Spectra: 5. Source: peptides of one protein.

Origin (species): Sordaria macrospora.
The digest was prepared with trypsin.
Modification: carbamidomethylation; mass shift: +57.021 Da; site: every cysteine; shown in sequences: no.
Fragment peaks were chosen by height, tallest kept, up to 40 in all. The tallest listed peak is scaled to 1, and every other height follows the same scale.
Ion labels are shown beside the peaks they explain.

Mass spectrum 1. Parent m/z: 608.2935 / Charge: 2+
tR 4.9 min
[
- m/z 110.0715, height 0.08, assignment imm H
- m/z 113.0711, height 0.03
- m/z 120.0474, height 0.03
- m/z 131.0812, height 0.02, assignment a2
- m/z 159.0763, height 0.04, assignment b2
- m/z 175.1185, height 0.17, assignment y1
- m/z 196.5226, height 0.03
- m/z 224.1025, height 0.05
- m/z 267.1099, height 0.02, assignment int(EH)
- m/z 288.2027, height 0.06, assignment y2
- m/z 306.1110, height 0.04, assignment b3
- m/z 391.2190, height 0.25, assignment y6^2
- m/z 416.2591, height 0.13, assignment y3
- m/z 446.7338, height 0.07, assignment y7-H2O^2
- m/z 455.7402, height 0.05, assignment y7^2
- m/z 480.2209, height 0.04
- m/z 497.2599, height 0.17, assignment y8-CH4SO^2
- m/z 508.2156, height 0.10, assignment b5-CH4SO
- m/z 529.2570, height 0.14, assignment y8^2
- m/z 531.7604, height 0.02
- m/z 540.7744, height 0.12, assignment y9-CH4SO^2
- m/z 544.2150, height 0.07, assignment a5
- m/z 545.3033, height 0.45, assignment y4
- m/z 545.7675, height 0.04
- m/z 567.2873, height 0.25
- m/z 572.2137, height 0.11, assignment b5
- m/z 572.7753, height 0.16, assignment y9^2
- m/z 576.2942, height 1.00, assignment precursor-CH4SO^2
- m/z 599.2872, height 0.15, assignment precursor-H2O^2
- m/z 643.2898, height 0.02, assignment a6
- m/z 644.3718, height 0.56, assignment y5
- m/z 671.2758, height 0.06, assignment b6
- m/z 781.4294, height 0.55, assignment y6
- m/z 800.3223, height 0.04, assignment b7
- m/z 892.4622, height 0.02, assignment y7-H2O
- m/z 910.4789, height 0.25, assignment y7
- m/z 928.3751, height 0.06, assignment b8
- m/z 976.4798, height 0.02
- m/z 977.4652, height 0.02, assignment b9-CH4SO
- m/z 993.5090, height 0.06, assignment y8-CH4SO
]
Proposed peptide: ASM(ox)EHVEQIR
Reliability: secure
Competing matches: none close

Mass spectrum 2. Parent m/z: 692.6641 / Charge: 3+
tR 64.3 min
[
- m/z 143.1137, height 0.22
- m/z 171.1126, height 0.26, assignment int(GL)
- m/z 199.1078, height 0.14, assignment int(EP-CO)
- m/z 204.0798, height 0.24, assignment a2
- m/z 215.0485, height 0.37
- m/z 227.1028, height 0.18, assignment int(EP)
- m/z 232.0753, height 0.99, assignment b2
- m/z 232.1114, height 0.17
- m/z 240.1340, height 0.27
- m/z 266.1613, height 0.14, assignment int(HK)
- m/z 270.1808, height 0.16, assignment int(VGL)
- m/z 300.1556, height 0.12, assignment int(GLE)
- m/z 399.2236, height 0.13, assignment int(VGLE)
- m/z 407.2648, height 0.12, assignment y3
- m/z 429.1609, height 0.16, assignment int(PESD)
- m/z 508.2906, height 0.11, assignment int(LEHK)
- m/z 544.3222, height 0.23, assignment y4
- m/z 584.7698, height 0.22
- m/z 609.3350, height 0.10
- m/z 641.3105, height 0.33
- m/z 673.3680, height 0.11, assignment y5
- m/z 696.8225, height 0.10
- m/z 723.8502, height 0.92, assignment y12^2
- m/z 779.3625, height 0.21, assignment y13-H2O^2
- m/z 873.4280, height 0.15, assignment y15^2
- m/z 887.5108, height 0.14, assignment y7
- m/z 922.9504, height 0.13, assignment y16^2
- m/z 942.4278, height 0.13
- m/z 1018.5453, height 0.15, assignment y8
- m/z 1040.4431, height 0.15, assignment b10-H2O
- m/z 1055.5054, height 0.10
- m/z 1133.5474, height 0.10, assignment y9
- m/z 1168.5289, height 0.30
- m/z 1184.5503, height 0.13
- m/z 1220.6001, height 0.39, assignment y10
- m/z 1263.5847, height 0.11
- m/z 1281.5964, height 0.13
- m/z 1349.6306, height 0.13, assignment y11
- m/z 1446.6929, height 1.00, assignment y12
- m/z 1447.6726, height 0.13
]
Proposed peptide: ACVGLEPESDMTLEHKLF
Reliability: secure
Competing matches: none close

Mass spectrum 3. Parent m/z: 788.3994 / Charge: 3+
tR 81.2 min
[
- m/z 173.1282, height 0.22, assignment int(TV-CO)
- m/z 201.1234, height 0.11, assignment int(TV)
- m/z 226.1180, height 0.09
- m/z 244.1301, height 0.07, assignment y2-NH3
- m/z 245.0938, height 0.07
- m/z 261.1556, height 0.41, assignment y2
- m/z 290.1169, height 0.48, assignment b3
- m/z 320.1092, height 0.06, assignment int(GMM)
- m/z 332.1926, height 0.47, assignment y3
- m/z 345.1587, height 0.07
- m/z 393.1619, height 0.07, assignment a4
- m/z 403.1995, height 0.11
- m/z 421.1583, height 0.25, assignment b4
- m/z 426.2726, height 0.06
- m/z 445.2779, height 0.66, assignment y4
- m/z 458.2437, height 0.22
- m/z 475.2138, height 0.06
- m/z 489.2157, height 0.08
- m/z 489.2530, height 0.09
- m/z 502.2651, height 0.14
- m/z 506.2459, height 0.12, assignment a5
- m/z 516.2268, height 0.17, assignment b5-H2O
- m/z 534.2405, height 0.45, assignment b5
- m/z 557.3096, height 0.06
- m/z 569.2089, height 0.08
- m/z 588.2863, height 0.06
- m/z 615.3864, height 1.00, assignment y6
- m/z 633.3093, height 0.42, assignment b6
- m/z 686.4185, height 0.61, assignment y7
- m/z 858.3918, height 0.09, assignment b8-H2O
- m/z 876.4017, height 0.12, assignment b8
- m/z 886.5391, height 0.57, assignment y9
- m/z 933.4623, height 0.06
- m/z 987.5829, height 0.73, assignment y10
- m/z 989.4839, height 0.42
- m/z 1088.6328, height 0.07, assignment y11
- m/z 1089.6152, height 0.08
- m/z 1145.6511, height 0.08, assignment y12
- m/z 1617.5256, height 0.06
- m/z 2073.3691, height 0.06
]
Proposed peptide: TGMMLVGWGGNNGTTVTAGILANK
Reliability: secure
Competing matches: none close

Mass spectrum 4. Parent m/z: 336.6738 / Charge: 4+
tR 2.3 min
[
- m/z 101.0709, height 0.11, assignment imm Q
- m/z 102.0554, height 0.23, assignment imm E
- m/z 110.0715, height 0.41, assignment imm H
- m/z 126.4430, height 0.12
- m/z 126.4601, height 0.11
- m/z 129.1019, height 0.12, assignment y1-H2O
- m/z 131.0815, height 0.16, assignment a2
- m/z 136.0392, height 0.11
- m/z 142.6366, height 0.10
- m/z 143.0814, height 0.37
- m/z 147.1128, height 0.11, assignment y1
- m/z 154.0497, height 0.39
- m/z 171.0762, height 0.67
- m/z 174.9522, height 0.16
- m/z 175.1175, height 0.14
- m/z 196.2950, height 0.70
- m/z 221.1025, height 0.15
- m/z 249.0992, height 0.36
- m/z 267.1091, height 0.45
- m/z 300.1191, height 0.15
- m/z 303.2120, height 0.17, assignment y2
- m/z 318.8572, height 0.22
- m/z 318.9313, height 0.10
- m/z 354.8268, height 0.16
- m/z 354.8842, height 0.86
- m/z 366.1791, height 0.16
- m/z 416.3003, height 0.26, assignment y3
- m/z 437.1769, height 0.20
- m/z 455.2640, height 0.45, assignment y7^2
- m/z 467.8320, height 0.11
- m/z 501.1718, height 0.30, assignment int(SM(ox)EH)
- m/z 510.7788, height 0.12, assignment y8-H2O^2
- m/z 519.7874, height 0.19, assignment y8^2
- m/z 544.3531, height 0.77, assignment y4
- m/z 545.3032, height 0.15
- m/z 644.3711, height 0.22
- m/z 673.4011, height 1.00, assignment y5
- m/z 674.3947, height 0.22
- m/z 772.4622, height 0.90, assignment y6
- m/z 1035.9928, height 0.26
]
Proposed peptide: ASM(ox)EHVEQIRK
Reliability: secure
Competing matches: none close

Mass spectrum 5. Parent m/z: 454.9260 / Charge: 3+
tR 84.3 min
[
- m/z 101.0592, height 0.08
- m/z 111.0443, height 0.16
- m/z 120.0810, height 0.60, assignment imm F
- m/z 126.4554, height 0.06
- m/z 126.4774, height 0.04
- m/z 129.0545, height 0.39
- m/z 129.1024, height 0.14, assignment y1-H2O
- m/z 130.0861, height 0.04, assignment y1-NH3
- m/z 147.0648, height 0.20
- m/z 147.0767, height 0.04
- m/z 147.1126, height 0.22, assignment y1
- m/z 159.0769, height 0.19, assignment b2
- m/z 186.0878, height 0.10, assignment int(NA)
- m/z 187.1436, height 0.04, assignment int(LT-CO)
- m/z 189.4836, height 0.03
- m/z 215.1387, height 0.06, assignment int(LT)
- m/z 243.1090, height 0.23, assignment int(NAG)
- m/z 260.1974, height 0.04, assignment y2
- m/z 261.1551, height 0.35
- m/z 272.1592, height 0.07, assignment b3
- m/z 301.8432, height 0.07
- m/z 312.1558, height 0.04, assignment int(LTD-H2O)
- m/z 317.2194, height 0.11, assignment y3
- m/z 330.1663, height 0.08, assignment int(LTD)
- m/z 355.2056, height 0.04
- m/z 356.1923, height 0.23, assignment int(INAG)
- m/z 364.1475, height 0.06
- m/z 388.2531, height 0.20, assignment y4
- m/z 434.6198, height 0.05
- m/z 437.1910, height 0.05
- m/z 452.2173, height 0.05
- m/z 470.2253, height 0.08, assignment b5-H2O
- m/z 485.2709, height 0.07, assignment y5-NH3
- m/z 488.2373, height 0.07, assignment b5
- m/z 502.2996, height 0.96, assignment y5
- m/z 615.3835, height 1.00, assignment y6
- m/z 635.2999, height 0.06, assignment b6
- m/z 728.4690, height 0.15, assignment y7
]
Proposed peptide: SALTDFLINAGIK
Reliability: secure
Competing matches: none close

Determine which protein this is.
inositol-3-phosphate synthase (SMACR_06543, A0A8S8ZXD5).

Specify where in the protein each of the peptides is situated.
TGMMLVGWGGNNGTTVTAGILANK (80-103), ASMEHVEQIR (222-231), ASMEHVEQIRK (222-232), SALTDFLINAGIK (337-349), ACVGLEPESDMTLEHKLF (521-538).

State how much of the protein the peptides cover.
66/538 residues (12%).